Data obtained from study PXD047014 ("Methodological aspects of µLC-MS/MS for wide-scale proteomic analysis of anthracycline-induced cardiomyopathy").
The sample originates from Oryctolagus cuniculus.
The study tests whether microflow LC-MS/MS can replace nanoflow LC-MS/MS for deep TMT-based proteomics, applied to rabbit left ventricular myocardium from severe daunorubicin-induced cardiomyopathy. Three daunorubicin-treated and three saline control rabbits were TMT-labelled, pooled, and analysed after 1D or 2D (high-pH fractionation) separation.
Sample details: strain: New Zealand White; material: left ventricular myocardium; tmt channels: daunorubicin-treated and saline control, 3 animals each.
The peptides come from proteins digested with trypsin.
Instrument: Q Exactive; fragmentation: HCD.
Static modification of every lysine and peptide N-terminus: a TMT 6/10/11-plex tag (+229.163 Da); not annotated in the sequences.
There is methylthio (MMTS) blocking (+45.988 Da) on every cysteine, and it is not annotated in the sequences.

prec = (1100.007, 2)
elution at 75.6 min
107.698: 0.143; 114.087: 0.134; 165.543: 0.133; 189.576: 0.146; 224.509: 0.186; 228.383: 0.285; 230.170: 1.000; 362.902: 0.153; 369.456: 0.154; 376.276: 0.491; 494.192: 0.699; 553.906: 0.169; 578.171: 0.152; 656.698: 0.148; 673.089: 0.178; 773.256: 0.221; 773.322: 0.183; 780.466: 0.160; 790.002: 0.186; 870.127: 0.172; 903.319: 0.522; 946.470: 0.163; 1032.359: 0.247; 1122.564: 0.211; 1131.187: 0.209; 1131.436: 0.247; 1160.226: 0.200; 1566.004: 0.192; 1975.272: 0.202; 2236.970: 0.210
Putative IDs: {"CDYMDEVTYGELEK": 0.90}
Formula: C89[13C]8H149N17[15N]2O32S3; Calculated mass: 2197.9987 Da; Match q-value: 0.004; From protein: Heterogeneous nuclear ribonucleoprotein U-like protein 2 (HNRNPUL2, G1SXA5); Position in protein: 620-633; Organism: Oryctolagus cuniculus; Precursor neutral mass: 2197.999 Da; Order not fixed by the main ion series: C1-D2, Y3-D5, T8-E13
Peak labels:
y1 376.28
b2 494.19
b5 903.32
b6 1032.36
b7 1131.44
intact tag 230.17